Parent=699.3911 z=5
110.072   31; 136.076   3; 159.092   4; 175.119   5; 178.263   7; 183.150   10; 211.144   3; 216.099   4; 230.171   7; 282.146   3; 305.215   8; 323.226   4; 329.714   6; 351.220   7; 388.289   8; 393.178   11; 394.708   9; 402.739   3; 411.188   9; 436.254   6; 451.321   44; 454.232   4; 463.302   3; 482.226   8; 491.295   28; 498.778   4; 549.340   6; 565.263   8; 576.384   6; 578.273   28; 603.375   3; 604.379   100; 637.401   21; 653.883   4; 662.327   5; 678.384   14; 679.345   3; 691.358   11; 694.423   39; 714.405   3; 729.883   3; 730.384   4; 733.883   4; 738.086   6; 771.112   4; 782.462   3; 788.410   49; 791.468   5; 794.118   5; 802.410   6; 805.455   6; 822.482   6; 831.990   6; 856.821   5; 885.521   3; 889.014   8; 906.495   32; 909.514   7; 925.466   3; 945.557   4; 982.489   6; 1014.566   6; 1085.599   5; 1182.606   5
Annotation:
175.119  y1 +R
578.273  y6
691.358  y7 +I
788.410  y8 +P
394.708  y8++
925.466  y9 +H
982.489  y10 +G
1182.606  y12 +SL
733.883  y16++
802.410  y17++ +H
436.254  b1 +[TMTpro]-M
549.340  b2 +L
678.384  b3 +E
791.468  b4 +I
906.495  b5 +D
782.462  b8++ +PQK[TMTpro]
831.990  b9++ +V
889.014  b10++ +N
945.557  b11++ +I
714.405  b14+++ +HGG
738.086  b15+++ +A
771.112  b16+++ +V
856.821  b19+++ +SLG
454.232  y9-H2O++
216.099  internal-SGA
110.072  Imm-H
305.215  intact tag
Candidate sequences: {"[TMTpro]-MLEIDPQK[TMTpro]VNIHGGAVSLGHPIGMSGAR": 0.99}
Modifications: a TMTpro tag on the N-terminus and a TMTpro tag on K8 | Calculated mass: 3491.8990 Da | Precursor mass error: +5.7 ppm | Explained intensity: 40% | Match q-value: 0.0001 | Protein match: Acetyl-CoA acetyltransferase, mitochondrial (Acat1, Q8QZT1) | Protein's organism: Mus musculus | Order taken from the database: P6-K8, S17-L18, G23-A27

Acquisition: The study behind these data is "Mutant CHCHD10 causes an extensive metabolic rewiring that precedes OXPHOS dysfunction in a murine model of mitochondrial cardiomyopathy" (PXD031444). The biological source of the sample is Mus musculus. Sample conditions: material: heart. Digestion protease: trypsin. Instrument: Orbitrap Fusion Lumos, HCD.